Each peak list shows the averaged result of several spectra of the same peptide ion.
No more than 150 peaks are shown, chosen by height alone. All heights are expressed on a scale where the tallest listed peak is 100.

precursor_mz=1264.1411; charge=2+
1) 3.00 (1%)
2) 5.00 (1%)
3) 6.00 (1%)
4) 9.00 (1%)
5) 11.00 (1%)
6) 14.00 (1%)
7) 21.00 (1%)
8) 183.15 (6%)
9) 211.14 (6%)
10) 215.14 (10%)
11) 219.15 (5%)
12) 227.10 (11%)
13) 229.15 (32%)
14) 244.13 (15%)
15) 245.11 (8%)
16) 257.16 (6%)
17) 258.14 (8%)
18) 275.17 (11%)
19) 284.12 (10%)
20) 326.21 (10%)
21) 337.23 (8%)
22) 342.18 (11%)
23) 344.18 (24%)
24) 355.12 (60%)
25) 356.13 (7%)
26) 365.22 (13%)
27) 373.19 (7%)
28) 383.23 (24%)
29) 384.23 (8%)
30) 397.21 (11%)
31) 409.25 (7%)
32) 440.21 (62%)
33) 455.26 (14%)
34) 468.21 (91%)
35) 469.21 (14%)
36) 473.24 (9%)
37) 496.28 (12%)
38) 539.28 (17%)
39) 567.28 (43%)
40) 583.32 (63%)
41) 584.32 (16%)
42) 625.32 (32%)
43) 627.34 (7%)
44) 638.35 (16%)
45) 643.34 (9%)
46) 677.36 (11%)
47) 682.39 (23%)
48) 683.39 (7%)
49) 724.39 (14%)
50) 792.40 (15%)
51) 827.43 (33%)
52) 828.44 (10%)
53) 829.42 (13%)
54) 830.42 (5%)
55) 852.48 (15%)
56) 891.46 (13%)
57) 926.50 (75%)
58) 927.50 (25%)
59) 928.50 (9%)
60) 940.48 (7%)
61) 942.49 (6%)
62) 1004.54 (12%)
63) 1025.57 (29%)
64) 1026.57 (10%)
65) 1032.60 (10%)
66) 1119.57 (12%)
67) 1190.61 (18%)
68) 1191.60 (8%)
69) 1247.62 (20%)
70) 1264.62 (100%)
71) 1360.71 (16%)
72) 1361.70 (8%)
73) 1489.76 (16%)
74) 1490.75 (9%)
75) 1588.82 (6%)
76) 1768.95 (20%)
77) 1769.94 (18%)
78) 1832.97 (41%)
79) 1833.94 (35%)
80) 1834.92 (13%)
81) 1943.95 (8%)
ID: E(-18.01)QDLVQPFVEGLADIVDM(+15.99)AAIQK
Certainty: 0.99
Other candidates: n/a
Chemical formula: C112H179N27O37S
Monoisotopic mass: 2526.2676 Da
Explained intensity: 41%
Protein's organism: Escherichia coli
Order not shown by the fragments: E1-D3, G11-L12, V16-D17, M18-I21, Q22-K23
Labelled peaks: b4+ 468.21, a4+ 440.21, b3+ 355.12, b5+ 567.28, y17+ 1832.97, y17-CH4SO+ 1768.95, y17-CH4SO+ iso1 1769.94, y11+ 1190.61, a5+ 539.28, y14+ 1489.76, y13+ 1360.71, b7+ 792.40, b4+ iso1 469.21, y8+ 891.46, y10+ 1119.57, y9+ 1004.54, y6+ 677.36, y2+ 275.17, y14+ iso1 1490.75, y12-H2O++ 643.34, internal PFVE 473.24, y11+ iso1 1191.60, y2-NH3+ 258.14, y13+ iso1 1361.70, y18-NH3+ 1943.95, internal QPF 373.19, b3+ iso1 356.13, y15+ 1588.82, y2-H2O+ 257.16

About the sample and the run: This sample is of Escherichia coli origin. The fragmentation method was HCD.